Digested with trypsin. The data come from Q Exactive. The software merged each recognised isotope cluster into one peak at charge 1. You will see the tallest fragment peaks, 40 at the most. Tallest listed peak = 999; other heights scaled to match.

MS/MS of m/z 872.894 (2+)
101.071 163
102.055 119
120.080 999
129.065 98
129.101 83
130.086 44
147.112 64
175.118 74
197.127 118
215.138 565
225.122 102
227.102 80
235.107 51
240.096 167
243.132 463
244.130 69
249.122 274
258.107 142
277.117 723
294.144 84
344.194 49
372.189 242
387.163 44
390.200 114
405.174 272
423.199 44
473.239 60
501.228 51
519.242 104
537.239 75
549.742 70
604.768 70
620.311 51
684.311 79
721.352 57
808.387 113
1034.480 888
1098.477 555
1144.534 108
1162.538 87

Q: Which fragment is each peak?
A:
mz,ion
175.118,y1 +R
423.199,y3 +TM(ox)
537.239,y4 +N
684.311,y5 +F
501.228,y8^2 +EST
1098.477,y9 +P
549.742,y9^2
243.132,b2 +EI
390.200,b3 +F
519.242,b4 +E
620.311,y5-CH4SO
808.387,y7-CH4SO
1034.480,y9-CH4SO
1162.538,y10-CH4SO
604.768,y10-H2O^2
225.122,b2-H2O
372.189,b3-H2O
102.055,a1
215.138,a2
227.102,PE internal
240.096,EQ-H2O internal
249.122,TF internal
258.107,EQ internal
277.117,FE internal
387.163,FEQ-H2O internal
405.174,FEQ internal
101.071,Imm-Q
120.080,Imm-F

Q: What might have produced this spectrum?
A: EIFEQPESTFNTM(ox)R
Conf.: secure
Alternatives: none

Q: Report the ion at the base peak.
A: m/z 120.080 is labelled Imm-F, which refers to the immonium ion of phenylalanine.

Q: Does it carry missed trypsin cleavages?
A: No missed cleavages.

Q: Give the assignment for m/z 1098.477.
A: That peak, m/z 1098.477, is y9: the last 9 residues (PESTFNTMR), charge 1+.